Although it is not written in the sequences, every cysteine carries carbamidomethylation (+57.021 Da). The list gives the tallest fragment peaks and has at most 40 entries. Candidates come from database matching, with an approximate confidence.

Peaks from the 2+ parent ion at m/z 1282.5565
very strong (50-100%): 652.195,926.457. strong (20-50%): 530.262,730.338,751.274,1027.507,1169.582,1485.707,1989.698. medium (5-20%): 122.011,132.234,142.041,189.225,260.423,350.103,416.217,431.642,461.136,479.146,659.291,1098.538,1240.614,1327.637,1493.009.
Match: [Acetyl]-MESM[Oxidation]DVAQEGTSAAATPVAENGPDK [70%] / [Acetyl]-M[Oxidation]ESMDVAQEGTSAAATPVAENGPDK [30%]
Annotated peaks under the best match: 416.217 -> y4; 530.262 -> y5; 659.291 -> y6; 730.338 -> y7; 926.457 -> y9; 1027.507 -> y10; 1098.538 -> y11; 1169.582 -> y12; 1240.614 -> y13; 1327.637 -> y14; 1485.707 -> y16; 652.195 -> b5; 751.274 -> b6; 350.103 -> int SM[Oxidation]D; 479.146 -> int ESM[Oxidation]D

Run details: Organisms in this study: Spodoptera frugiperda and Trichoplusia ni. Sample details: strain: High Five; material: cells; extract: tryptic peptides, high pH reversed-phase prefractionated; method: MaxQuant Andromeda peak list, HCD FTMS. Proteolysis: trypsin. Where isotope peaks gave a fragment's charge, it was converted to its singly charged m/z.